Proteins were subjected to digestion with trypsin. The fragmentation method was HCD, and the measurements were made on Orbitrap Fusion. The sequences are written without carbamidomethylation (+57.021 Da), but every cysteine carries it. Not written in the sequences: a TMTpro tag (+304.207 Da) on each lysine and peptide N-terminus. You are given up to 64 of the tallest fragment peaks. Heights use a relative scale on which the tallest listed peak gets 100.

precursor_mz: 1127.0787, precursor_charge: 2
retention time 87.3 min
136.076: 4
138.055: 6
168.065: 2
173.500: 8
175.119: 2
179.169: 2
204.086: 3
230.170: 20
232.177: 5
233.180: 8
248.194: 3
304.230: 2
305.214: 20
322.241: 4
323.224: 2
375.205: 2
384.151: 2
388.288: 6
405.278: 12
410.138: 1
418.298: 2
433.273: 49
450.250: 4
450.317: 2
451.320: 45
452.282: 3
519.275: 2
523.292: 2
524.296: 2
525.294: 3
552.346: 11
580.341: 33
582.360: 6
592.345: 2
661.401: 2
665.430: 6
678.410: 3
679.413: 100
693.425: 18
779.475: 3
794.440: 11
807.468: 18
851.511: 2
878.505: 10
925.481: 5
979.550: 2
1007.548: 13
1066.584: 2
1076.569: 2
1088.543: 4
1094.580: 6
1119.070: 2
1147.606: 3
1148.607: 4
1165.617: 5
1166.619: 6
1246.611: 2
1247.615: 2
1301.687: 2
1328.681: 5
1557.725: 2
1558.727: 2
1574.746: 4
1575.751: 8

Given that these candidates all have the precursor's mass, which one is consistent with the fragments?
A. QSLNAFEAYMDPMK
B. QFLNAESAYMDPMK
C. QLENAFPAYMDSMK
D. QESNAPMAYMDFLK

QFLNAESAYMDPMK, option B.

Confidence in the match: confident
Peak labels: 679.413: y3 | 433.273: b1 | 451.320: y1 | 580.341: b2 | 305.214: intact tag | 807.468: b4 | 693.425: b3 | 1007.548: b6 | 405.278: a1 | 794.440: y4 | 552.346: a2 | 878.505: b5 | 1094.580: b7 | 665.430: a3 | 1166.619: b8+i | 582.360: y2 | 1165.617: b8 | 925.481: y5 | 1328.681: b9 | 136.076: imm(Y) | 1574.746: b11 | 1088.543: y6 | 1148.607: b8-H2O+i | 1147.606: b8-H2O | 779.475: a4 | 1076.569: b7-H2O | 1247.615: y8+i | 979.550: a6 | 375.205: internal FLN | 661.401: y3-H2O | 1246.611: y8 | 1558.727: b11-NH3+i | 1557.725: b11-NH3 | 1066.584: a7 | 410.138: internal YMD